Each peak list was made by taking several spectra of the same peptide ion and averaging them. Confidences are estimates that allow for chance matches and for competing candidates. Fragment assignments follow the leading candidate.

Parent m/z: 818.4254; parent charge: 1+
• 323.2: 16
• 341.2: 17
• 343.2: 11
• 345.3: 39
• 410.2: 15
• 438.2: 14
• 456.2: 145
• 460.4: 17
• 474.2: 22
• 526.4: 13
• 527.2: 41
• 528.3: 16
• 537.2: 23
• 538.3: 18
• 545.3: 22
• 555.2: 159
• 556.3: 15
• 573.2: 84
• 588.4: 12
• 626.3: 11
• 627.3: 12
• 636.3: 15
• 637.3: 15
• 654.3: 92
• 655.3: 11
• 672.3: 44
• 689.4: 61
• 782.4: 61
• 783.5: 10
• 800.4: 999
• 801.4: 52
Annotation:
689.4: y6
474.2: b4
573.2: b5 +V
456.2: b4-H2O
555.2: b5-H2O
654.3: b6-H2O
545.3: a5
800.4: prec-H2O
556.3: b5-H2O 13C
Rank 1: ETQDVVK 99%
PTMs: none | Protein: Albumin (ALB, P19121) | Location: 411-417 | Organism: Gallus gallus | Order not shown by the fragments: T2-D4, V6-K7

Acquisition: The sample was prepared from Gallus gallus. Fragmentation was done with CID. Expect fragment mass errors of up to 0.5 m/z.